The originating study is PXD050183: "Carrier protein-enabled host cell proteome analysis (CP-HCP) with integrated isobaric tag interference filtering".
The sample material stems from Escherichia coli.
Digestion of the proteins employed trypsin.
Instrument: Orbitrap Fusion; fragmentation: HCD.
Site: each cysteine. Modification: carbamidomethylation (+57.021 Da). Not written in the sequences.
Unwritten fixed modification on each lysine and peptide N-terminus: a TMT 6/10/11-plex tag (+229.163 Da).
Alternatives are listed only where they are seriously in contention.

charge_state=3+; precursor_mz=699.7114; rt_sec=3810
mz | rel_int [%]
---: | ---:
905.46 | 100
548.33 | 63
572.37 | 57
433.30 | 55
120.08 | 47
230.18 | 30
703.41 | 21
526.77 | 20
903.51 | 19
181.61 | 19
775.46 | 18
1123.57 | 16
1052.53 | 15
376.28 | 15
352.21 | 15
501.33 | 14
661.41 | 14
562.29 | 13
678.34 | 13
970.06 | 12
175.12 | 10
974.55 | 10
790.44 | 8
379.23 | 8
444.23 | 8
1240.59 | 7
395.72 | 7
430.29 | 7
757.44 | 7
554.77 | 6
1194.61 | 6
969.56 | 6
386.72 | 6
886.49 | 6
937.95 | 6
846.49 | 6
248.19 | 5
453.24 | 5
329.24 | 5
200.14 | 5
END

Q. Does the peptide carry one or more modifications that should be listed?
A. No, there is none to report.

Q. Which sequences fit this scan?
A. TVAAMSDFAAGANIDGK (confidence 99%)

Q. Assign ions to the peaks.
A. 376.28 y1, 433.30 y2, 548.33 y3, 661.41 y4, 775.46 y5, 846.49 y6, 903.51 y7, 974.55 y8, 430.29 b2, 501.33 b3, 572.37 b4, 703.41 b5, 790.44 b6, 905.46 b7, 1052.53 b8, 1123.57 b9, 1194.61 b10, 757.44 y5-H2O, 379.23 y5-H2O 2+, 886.49 y7-NH3, 120.08 immonium F

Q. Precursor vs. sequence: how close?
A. Computed m/z 699.7065, giving +6.9 ppm error.

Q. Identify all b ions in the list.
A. b2, b3, b4, b5, b6, b7, b8, b9 and b10.

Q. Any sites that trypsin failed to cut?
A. No missed sites.

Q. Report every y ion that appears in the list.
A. y1, y2, y3, y4, y5, y6, y7 and y8.